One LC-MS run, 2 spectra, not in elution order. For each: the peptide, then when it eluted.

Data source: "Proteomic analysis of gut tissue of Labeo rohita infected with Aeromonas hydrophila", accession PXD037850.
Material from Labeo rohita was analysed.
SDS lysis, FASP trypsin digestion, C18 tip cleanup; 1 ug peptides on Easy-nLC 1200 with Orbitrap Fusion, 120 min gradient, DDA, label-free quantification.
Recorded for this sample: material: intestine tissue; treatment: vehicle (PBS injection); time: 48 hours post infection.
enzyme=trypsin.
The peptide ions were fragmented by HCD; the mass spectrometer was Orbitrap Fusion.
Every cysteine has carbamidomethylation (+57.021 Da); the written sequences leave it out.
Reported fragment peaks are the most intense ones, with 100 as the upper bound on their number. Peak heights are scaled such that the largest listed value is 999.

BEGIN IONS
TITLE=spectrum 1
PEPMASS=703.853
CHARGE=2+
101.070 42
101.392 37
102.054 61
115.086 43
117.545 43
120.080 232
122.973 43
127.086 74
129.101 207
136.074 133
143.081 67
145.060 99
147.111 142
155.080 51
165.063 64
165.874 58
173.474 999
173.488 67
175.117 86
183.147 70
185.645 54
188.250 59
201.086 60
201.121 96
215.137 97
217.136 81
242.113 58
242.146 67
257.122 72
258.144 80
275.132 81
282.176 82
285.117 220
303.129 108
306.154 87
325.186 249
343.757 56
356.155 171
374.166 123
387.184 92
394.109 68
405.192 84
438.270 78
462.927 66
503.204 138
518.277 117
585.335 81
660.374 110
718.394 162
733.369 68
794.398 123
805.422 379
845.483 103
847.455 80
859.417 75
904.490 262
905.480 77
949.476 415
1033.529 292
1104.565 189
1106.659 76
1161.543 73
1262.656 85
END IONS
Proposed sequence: (+43.01)-TGTAEVSSILEEK, fairly confident
Explained peaks:
imm E 102.054
y1-18 129.101
b1 145.060
y1 147.111
y2-18 258.144
a3 275.132
b3-18 285.117
b3 303.129
b4-18 356.155
b4 374.166
y3-18 387.184
y3 405.192
b5 503.204
y4 518.277
y6 718.394
y7 805.422
y8 904.490
y9 1033.529
y10 1104.565
RT (min): 78.5

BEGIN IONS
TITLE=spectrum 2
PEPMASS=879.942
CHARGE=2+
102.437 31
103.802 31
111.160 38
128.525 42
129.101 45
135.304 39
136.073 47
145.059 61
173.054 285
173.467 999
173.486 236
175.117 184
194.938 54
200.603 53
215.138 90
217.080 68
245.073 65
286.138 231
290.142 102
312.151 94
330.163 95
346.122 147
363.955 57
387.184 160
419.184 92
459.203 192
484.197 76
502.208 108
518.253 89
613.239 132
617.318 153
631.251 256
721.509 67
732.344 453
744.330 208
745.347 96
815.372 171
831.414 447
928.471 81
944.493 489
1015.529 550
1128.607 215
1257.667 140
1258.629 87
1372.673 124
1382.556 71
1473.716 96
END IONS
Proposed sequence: (+43.01)-ELTDELALVDVVEDR, fairly confident
Explained peaks:
a1 145.059
b1 173.054
y1 175.117
int LT 215.138
int TD 217.080
int DE 245.073
b2 286.138
y2 290.142
int LTD-18 312.151
int LTD 330.163
int TDE 346.122
b3 387.184
y3 419.184
int LTDE 459.203
b4-18 484.197
b4 502.208
y4 518.253
b5-18 613.239
y5 617.318
b5 631.251
y6 732.344
b6 744.330
b7 815.372
y7 831.414
y8 944.493
y9 1015.529
y10 1128.607
y11 1257.667
y12 1372.673
y13 1473.716
RT (min): 102.3